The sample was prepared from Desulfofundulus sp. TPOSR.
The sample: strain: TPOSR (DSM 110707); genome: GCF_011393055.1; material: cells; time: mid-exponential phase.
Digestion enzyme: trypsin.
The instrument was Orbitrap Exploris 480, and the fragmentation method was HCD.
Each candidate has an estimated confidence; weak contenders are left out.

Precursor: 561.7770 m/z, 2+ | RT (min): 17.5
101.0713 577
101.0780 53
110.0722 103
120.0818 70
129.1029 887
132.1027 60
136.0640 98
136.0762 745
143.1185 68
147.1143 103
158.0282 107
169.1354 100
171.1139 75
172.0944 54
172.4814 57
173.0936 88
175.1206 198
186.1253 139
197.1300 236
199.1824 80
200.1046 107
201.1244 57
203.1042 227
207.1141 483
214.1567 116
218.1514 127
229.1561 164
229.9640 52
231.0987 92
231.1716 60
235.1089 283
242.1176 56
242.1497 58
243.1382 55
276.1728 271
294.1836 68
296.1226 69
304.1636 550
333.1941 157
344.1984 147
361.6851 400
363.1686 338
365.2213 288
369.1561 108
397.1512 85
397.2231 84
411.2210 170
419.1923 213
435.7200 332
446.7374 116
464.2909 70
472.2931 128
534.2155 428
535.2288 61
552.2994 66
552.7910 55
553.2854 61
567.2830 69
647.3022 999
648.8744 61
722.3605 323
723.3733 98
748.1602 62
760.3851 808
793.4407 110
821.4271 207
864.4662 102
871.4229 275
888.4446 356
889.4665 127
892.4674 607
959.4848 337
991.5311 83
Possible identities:
#1 YAQIIDDER (99%)
Modifications: none
Theoretical neutral mass: 1121.5353 Da
Precursor error: +3.7 ppm
Matched intensity: 49%
Bond coverage: 8 of 8
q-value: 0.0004
Precursor neutral mass: 1121.539 Da
Cleavage: one end was not made by the enzyme
Order not shown by the fragments: none
Fragment assignments: 175.1206 = y1+ | 304.1636 = y2+ | 419.1923 = y3+ | 534.2155 = y4+ | 647.3022 = y5+ | 760.3851 = y6+ | 888.4446 = y7+ | 959.4848 = y8+ | 235.1089 = b2+ | 363.1686 = b3+ | 871.4229 = y7-NH3+ | 435.7200 = y7-H2O++ | 207.1141 = a2+ | 200.1046 = int(AQ) | 214.1567 = int(QI-CO) | 242.1497 = int(QI) | 101.0713 = imm(Q) | 136.0762 = imm(Y)